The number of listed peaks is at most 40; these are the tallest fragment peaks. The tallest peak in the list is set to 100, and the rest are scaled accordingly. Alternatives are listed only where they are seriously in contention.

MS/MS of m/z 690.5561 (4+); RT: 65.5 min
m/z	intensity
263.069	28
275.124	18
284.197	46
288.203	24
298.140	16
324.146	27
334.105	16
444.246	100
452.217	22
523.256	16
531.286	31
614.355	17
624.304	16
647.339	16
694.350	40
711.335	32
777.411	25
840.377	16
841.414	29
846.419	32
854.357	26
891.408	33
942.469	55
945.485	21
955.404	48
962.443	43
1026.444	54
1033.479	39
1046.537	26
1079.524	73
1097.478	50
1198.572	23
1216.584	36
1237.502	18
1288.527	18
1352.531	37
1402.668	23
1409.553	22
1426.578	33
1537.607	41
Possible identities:
* DRPGGSM[Oxidation]HYGYDGQETSQYAVPAEK, probability 90%
Calculated mass: 2758.1929 Da | Mass error: +0.9 ppm | Explained intensity: 25% | Cleavages seen: 8 of 24 | Order not fixed by the main ion series: D1-H8, Y9-Y11, E15-Q18, A20-V21, P22-K25
What each peak is:
- internal PAE, 298.140
- y4, 444.246
- y6, 614.355
- y7, 777.411
- b8, 854.357
- b11, 1237.502
- b12-CH4SO, 1288.527
- b12, 1352.531
- b13, 1409.553
- b14, 1537.607
Probable second peptide in the scan: GILAADESTATM[Oxidation]GK/2 at m/z 690.84, with b3 284.197, y4 452.217, y5 523.256, y6 624.304, y7 711.335, y8 840.377, y9 955.404, y10 1026.444, y11 1097.478

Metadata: Sample from Schistosoma mansoni. Conditions of this sample: material: male head; time: adult, 45 days after mouse infection; sex: male. enzyme=trypsin.